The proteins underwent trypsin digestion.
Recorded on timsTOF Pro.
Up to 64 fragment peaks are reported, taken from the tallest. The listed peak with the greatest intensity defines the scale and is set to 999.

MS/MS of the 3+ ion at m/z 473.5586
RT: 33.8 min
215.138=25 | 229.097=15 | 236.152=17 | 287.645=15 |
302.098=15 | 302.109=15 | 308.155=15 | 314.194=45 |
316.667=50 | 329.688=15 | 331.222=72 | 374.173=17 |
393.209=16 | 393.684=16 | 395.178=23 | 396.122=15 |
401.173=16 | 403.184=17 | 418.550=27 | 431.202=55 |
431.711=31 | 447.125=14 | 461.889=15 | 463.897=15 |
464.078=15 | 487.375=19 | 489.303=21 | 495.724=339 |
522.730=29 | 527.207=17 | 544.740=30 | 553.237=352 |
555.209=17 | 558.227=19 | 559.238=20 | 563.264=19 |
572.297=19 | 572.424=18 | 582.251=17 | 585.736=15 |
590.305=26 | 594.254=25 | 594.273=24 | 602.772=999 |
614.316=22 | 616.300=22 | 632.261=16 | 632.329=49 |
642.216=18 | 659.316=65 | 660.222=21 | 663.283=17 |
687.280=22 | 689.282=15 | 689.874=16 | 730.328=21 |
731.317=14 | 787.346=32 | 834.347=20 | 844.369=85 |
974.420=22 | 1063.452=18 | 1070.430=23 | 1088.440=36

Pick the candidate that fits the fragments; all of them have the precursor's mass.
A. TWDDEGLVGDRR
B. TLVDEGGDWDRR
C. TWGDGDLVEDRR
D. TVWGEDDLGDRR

Candidate B: TLVDEGGDWDRR. The number of matched b and y ions is 3 for A, 12 for B, 4 for C and 3 for D.

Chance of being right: 99%
Peaks accounted for:
602.77  y10²⁺
553.24  y9²⁺
495.72  y8²⁺
844.37  y7-NH3
331.22  y2
659.32  y11²⁺
431.20  y7²⁺
316.67  y4²⁺
632.33  y4
314.19  y2-NH3
1088.44  b10
787.35  b8
215.14  b2
594.25  y10-NH3²⁺
1070.43  b10-H2O
614.32  y4-H2O
730.33  y5-NH3
374.17  y5²⁺
393.68  y6-H2O²⁺
308.16  y4-NH3²⁺
302.10  internal DEG